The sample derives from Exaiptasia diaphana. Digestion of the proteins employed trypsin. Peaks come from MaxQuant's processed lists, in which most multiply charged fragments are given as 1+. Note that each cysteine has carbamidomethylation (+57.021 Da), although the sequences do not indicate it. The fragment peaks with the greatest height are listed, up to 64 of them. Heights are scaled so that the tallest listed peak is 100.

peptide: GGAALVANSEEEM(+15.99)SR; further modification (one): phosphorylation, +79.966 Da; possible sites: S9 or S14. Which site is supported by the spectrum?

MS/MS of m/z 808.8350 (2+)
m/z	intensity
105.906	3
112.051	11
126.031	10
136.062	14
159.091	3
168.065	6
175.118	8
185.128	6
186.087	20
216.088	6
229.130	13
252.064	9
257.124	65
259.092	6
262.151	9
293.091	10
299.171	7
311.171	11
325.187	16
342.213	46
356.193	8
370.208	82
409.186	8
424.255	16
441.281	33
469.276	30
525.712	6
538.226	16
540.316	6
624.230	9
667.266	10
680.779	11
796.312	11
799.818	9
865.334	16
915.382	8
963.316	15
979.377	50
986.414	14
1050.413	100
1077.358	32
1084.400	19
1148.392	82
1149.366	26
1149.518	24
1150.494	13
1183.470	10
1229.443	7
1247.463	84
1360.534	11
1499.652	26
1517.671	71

The modified residue is S9: GGAALVANS(+79.97)EEEM(+15.99)SR. y4 at 538.226, y5 at 667.266 and y6 at 796.312: consistent with S9, not with S14.

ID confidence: secure, 99%
Assignments: 1050.413 y9-H3PO4, 1247.463 y10, 1148.392 y9, 370.208 b5, 257.124 b4, 979.377 y8-H3PO4, 342.213 a5, 441.281 a6, 1077.358 y8, 469.276 b6, 186.087 b3, 1084.400 y9-CH4SO, 538.226 y4, 865.334 y7-H3PO4, 963.316 y7, 229.130 a4, 1360.534 y11, 680.779 y11++, 796.312 y6, 667.266 y5, 1183.470 y10-CH4SO, 624.230 y10++, 799.818 prec-H2O++, 262.151 y2, 175.118 y1, 409.186 y3, 1229.443 y10-H2O, 525.712 y9-H3PO4++, 259.092 internal EE, 540.316 b7, 185.128 internal AL